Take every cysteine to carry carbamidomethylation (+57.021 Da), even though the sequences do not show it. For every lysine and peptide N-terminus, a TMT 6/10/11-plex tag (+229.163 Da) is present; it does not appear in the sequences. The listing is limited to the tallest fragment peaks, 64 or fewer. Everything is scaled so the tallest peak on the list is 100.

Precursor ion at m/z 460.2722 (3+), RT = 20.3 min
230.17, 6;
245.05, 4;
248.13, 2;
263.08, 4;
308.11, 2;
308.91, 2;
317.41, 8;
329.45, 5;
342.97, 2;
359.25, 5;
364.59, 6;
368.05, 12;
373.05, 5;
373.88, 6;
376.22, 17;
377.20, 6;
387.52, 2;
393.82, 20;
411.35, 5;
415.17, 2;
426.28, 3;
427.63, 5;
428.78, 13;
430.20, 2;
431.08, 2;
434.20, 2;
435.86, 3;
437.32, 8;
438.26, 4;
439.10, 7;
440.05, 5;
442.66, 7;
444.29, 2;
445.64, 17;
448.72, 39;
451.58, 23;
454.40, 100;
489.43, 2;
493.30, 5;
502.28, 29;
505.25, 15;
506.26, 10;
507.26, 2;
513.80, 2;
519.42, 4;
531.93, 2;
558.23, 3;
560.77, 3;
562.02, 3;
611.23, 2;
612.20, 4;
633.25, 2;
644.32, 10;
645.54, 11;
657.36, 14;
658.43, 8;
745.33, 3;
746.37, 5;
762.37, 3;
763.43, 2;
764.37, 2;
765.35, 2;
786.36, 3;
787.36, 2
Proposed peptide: FAGQIQEK
Chance of being right: 75%
Ion assignments: 454.40 p-H2O³⁺; 502.28 b7²⁺ or y7²⁺; 376.22 y1; 505.25 y2 or b3; 428.78 b6-H2O²⁺ or y5-H2O²⁺; 317.41 b4²⁺ or y3²⁺; 359.25 y1-NH3; 430.20 b2-H2O

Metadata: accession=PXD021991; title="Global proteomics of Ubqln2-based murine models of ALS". Species in the dataset: Homo sapiens and Mus musculus. Experimental condition: material: hippocampus; tmt channels: Ubqln2 knockout and wild type littermates mixed; method: TMT10-plex SPS-MS3, Orbitrap Fusion; fraction: 1. Protein digestion was performed with trypsin. Method used for fragmentation: CID. Expect fragment mass errors of up to 0.5 m/z.